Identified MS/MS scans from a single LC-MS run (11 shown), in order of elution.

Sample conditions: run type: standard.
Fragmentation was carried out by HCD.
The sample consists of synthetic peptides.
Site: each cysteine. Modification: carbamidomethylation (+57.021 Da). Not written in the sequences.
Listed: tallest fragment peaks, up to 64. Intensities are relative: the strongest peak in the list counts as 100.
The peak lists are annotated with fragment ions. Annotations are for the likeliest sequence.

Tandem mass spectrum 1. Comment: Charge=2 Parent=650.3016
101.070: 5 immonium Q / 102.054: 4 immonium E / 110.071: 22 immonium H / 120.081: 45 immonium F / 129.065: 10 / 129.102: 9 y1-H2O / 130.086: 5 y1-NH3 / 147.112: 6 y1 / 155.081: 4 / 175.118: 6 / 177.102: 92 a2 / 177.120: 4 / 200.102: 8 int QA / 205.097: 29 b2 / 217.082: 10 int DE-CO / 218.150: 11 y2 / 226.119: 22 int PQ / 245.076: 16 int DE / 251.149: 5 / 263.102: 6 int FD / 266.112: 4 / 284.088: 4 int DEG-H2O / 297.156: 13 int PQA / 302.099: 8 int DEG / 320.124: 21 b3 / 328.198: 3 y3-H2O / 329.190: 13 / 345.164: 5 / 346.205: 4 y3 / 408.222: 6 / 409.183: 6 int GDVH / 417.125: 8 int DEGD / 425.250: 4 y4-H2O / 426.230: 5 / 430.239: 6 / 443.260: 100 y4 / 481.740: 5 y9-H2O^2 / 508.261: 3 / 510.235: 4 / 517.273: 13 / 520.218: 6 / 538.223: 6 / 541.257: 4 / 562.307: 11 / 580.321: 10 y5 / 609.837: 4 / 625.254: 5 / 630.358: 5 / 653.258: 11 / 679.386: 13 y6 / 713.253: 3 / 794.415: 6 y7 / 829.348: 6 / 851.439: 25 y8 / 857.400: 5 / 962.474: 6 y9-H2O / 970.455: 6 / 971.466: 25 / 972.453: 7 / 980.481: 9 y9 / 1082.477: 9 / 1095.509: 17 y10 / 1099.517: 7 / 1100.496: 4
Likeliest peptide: GFDEGDVHPQAK, 0.99
Formula: C56H82N16O20 | Precursor error: -0.4 ppm | Backbone bonds with an ion: 10 of 11

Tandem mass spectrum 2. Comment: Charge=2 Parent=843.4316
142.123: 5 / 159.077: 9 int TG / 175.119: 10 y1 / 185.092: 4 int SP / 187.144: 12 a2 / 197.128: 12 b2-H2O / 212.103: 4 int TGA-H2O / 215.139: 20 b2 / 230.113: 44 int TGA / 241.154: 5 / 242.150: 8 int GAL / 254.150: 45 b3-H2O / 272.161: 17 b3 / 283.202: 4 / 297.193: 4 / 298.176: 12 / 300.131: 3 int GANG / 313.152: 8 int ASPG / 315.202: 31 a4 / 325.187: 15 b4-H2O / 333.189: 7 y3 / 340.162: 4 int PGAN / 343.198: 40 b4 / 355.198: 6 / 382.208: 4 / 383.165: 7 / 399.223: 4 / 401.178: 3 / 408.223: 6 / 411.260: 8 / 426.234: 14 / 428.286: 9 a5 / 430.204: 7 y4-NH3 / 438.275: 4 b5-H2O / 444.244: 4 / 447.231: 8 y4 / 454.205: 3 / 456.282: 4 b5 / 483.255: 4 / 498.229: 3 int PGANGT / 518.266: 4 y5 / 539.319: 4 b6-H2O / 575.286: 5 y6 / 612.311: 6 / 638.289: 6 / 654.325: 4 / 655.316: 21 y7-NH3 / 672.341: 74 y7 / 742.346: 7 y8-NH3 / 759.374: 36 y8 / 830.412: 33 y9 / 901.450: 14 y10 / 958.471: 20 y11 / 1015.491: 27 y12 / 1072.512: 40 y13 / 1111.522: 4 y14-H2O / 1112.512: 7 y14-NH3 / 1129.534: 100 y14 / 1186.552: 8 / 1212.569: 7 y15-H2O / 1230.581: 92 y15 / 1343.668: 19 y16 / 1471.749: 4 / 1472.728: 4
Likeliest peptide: LTGALTGGGGAASPGANGTR, 0.99
Formula: C68H116N24O26 | Precursor error: -0.4 ppm | Backbone bonds with an ion: 17 of 19

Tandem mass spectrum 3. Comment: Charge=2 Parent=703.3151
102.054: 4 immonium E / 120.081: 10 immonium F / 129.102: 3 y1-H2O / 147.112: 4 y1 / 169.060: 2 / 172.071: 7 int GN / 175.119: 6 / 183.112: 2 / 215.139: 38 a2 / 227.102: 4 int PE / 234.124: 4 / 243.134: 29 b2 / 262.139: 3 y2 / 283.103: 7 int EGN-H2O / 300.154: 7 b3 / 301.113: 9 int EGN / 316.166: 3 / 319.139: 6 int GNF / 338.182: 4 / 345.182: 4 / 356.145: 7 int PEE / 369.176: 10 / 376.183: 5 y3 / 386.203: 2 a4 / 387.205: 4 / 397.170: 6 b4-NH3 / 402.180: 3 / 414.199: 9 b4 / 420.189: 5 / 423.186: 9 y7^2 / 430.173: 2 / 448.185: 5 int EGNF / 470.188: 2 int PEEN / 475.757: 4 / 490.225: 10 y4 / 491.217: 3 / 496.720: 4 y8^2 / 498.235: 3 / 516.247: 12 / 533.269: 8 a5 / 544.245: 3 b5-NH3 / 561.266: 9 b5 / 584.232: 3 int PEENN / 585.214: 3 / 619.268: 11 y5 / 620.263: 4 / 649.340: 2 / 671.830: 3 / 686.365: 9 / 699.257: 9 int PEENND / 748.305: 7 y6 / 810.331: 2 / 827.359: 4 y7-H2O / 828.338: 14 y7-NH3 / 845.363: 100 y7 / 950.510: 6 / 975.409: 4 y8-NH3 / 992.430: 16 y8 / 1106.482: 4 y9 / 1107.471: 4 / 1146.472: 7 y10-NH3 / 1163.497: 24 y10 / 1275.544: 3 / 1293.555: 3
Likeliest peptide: LEGNFPEENNDK, 0.99
Formula: C59H88N16O24 | Precursor error: -0.1 ppm | Backbone bonds with an ion: 10 of 11

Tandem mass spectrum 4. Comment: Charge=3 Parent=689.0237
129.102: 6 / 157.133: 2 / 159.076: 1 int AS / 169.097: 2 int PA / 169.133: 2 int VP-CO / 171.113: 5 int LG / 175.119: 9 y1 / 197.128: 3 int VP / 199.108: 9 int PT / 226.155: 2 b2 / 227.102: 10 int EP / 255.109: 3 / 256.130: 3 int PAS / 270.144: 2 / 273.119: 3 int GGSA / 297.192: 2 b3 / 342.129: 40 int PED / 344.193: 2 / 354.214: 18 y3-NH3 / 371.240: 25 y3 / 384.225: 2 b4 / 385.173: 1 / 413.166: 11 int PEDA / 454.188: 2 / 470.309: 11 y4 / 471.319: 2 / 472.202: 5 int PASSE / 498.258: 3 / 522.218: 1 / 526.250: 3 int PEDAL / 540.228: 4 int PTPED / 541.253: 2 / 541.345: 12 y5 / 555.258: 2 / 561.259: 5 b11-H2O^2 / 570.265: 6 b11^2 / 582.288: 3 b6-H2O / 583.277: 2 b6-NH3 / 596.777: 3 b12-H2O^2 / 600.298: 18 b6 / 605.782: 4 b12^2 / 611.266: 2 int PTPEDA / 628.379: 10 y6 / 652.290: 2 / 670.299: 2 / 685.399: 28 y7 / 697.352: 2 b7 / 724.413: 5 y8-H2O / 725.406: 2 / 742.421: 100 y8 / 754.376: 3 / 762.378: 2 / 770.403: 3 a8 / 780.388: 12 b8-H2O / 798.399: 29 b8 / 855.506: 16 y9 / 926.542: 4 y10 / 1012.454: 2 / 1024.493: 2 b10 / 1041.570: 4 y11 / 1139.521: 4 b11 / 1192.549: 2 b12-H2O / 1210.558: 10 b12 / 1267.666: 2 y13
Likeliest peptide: KPASSEPTPEDALGGSAVPVR, 0.99
Formula: C88H145N25O32 | Precursor error: +0.3 ppm | Backbone bonds with an ion: 16 of 20

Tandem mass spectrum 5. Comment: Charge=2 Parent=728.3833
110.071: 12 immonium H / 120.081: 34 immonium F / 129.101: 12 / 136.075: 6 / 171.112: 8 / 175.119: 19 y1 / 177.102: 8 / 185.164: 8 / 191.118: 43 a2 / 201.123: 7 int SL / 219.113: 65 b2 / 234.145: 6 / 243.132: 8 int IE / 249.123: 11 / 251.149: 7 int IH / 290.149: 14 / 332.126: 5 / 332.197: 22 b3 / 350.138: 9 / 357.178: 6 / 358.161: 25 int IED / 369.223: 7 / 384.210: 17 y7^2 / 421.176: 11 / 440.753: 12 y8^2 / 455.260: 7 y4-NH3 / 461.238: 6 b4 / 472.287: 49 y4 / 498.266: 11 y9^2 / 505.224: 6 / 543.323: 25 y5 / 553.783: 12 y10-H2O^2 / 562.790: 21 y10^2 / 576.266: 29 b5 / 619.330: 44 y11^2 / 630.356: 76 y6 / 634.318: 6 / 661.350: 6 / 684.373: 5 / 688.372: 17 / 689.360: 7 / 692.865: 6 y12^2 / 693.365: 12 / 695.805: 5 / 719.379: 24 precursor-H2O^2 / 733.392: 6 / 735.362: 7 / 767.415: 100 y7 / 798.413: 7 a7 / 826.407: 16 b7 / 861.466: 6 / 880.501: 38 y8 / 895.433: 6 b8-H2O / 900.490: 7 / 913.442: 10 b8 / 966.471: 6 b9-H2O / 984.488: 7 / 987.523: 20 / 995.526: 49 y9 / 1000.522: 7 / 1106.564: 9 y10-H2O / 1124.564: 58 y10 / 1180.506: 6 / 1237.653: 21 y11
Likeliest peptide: AFIEDIHSAPSLR, 0.99
Formula: C65H102N18O20 | Precursor error: +0.2 ppm | Backbone bonds with an ion: 10 of 12

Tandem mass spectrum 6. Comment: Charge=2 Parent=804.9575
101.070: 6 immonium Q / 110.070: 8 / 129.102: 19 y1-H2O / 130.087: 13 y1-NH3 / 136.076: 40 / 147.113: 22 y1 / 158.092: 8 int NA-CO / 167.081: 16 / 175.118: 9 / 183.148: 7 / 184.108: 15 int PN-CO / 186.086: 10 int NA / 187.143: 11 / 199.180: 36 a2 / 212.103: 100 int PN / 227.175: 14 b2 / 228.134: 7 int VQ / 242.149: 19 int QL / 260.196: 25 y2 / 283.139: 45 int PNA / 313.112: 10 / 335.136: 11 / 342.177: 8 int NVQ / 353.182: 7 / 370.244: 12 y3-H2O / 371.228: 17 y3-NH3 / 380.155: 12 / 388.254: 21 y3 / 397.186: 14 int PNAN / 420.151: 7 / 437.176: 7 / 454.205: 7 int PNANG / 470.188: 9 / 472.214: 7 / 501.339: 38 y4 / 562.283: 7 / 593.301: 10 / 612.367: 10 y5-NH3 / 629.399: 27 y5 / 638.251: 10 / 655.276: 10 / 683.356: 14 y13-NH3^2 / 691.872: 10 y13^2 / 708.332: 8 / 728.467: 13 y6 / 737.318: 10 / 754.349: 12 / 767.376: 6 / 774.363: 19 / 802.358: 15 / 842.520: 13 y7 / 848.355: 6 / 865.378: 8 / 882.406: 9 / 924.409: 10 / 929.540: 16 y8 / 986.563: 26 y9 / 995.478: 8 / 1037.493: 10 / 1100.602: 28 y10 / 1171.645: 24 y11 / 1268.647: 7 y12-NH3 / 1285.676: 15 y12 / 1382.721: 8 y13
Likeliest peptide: LLPNANGSNVQLQLK, 0.99
Formula: C70H121N21O22 | Precursor error: +0.6 ppm | Backbone bonds with an ion: 13 of 14

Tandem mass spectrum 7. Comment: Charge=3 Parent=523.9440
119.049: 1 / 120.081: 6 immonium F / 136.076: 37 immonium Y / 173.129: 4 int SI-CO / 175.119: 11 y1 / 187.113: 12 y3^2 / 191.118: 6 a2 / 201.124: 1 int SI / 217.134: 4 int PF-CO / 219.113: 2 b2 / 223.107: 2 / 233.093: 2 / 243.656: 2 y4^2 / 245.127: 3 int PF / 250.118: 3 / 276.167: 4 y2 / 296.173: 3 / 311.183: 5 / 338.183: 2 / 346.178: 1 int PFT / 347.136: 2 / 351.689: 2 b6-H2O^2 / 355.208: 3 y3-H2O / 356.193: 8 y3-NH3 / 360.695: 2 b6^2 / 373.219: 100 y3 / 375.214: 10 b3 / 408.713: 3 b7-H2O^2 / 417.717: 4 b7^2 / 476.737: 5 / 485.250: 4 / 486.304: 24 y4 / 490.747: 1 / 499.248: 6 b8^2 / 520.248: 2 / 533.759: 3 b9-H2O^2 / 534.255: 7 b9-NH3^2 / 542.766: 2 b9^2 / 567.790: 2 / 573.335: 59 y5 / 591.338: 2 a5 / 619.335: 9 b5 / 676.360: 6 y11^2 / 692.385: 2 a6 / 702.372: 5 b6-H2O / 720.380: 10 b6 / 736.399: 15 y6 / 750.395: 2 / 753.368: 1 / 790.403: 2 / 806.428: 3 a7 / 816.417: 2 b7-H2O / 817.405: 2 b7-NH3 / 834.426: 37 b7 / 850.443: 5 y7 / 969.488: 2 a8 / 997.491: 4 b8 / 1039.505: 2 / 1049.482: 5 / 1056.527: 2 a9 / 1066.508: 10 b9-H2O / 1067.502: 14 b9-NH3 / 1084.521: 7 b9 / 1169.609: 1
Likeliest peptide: AFRPFTNYSIPTR, 0.99
Formula: C73H108N20O19 | Precursor error: +0.1 ppm | Backbone bonds with an ion: 10 of 12

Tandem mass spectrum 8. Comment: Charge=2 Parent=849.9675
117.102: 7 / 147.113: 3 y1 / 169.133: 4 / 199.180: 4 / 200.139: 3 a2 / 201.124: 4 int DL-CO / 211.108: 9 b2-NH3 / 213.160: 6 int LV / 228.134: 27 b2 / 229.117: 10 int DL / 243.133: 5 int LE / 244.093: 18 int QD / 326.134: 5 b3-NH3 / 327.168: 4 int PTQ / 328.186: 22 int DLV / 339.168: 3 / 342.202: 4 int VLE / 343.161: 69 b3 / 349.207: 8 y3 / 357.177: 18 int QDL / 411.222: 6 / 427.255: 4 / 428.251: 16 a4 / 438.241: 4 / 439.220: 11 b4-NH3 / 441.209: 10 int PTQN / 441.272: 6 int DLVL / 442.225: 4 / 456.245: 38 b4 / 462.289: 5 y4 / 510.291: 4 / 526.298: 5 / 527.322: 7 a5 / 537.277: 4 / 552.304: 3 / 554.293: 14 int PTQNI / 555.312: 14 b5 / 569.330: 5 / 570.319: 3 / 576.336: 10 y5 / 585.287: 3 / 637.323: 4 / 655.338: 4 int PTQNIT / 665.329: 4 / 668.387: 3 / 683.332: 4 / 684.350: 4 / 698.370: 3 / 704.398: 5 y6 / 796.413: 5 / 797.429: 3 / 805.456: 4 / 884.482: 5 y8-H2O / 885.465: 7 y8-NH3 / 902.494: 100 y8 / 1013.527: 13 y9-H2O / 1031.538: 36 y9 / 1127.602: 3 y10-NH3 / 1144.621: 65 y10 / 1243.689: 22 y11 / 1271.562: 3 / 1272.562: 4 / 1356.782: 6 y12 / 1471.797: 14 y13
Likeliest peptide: VQDLVLEPTQNITTK, 0.99
Formula: C74H127N19O26 | Precursor error: +0.3 ppm | Backbone bonds with an ion: 11 of 14

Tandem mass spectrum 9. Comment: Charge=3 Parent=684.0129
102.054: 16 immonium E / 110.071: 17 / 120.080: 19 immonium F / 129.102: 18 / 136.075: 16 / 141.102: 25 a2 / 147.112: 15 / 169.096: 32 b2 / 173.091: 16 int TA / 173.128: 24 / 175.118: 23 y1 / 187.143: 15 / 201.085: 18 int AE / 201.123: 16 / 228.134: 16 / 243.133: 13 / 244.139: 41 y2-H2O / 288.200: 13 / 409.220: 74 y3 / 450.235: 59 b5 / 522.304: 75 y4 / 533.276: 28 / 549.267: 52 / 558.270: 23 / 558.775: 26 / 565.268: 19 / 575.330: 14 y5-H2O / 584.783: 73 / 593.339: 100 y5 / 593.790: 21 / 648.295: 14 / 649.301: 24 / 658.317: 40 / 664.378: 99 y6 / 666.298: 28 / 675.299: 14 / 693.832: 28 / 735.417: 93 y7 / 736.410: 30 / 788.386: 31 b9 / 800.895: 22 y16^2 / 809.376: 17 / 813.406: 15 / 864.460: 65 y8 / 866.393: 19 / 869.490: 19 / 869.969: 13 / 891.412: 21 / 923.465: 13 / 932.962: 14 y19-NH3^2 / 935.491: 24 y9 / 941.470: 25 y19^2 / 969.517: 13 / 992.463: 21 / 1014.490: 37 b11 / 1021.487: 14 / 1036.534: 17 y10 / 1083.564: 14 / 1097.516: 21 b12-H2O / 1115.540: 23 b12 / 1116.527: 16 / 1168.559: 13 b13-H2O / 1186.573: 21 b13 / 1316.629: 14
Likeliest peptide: APPPSPPSGPETAEAAALFSR, 0.98
Formula: C91H140N24O30 | Precursor error: +0.1 ppm | Backbone bonds with an ion: 12 of 20

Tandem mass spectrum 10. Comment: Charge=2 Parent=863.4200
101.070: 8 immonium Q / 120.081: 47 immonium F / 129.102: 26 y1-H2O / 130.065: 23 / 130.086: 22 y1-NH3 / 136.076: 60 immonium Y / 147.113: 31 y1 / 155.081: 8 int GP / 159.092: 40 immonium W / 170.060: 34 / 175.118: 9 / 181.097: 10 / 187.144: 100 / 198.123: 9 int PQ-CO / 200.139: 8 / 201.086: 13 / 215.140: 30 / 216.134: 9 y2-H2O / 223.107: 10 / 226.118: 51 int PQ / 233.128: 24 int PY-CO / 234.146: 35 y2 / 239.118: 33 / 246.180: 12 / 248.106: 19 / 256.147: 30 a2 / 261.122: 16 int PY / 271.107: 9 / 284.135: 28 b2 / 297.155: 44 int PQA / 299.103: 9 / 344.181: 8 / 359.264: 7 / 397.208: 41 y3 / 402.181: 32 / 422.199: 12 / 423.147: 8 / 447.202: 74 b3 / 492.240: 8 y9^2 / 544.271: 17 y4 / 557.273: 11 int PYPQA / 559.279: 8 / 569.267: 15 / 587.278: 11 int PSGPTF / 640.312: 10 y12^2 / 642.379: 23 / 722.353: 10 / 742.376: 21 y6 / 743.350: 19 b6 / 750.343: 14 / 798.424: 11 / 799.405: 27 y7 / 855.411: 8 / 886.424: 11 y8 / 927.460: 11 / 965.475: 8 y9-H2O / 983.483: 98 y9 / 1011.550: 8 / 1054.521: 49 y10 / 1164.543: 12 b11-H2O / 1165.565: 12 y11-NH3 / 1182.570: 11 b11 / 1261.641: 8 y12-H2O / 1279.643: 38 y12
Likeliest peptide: WPYPQAPSGPTFYSK, 0.99
Formula: C84H112N18O22 | Precursor error: +3.2 ppm | Backbone bonds with an ion: 11 of 14

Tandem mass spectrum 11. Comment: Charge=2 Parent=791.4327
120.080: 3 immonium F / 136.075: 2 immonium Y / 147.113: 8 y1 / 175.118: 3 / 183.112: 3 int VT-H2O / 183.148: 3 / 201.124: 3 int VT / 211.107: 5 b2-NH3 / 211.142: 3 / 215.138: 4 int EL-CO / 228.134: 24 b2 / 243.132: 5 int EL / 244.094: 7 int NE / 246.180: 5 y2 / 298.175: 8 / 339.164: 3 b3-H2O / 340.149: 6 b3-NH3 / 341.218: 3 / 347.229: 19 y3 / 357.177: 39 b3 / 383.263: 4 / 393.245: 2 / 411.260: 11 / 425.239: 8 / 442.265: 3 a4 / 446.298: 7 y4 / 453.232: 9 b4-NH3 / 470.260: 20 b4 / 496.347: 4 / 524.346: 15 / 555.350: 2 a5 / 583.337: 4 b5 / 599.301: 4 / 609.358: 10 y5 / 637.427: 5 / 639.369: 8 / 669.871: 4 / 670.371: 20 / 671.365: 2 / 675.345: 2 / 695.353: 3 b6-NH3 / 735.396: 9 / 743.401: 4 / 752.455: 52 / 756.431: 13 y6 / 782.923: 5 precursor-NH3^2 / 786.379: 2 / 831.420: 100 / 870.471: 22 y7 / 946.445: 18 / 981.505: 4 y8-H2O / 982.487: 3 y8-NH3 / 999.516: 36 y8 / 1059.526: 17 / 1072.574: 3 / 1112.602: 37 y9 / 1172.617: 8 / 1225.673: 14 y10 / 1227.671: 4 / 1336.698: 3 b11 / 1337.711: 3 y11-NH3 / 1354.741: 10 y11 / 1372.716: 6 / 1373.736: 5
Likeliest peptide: LNELLENFYVTVK, 0.99
Formula: C74H116N16O22 | Precursor error: +3.7 ppm | Backbone bonds with an ion: 11 of 12